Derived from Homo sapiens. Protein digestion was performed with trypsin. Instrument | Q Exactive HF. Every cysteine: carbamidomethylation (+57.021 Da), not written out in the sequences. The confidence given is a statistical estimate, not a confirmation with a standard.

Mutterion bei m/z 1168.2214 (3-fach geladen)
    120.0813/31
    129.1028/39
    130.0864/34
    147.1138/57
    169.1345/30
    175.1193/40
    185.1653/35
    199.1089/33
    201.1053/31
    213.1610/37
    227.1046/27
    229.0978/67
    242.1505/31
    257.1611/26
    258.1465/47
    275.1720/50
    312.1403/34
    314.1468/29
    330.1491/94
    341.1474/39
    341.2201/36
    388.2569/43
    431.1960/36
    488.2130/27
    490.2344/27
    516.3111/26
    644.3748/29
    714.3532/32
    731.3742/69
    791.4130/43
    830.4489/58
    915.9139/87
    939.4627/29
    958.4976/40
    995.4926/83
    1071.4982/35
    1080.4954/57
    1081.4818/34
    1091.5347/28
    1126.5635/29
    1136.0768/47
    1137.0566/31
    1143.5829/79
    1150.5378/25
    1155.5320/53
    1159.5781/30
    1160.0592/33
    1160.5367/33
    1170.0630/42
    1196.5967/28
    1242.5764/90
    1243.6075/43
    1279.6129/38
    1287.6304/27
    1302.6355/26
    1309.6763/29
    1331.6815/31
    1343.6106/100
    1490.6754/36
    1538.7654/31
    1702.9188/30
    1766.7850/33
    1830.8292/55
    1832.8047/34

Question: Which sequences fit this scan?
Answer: VLQFNEVGANAVTPMTPENFTSCGFM[Oxidation]QQIQK, 0.99

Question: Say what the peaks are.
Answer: y(11) at 1343.6106, TPM internal at 330.1491, y(10) at 1242.5764, y(15)++ at 915.9139, y(8) at 995.4926, b(11) at 1143.5829, b(6) at 731.3742, b(7) at 830.4489, y(1) at 147.1138, y(18)++ at 1080.4954, y(15) at 1830.8292, y(9) at 1155.5320, y(2) at 275.1720, y(2)-NH3 at 258.1465, y(6) at 791.4130, y(3) at 388.2569, b(9) at 958.4976, y(1)-H2O at 129.1028, PEN internal at 341.1474, y(11)-CH4SO at 1279.6129, b(2) at 213.1610, TPMT internal at 431.1960, b(3) at 341.2201, y(12) at 1490.6754, a(2) at 185.1653, TPM-H2O internal at 312.1403, y(1)-NH3 at 130.0864, TP internal at 199.1089, b(6)-NH3 at 714.3532, F immonium at 120.0813, LQ internal at 242.1505, b(11)-NH3 at 1126.5635, GANA internal at 314.1468, y(5) at 644.3748, y(9)-CH4SO at 1091.5347, PE internal at 227.1046, PENF internal at 488.2130, FNEV internal at 490.2344, y(4) at 516.3111, y(2)-H2O at 257.1611

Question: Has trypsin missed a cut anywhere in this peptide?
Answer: Zero missed sites.

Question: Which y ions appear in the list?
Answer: y1, y2, y3, y4, y5, y6, y8, y9, y10, y11, y12, y15 and y18.

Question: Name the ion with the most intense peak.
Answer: For m/z 1343.6106, the assignment is y(11): the last 11 residues (TSCGFMQQIQK), charge 1+.

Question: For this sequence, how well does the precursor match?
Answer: By calculation the m/z is 1168.2195, which means an error of +1.6 ppm.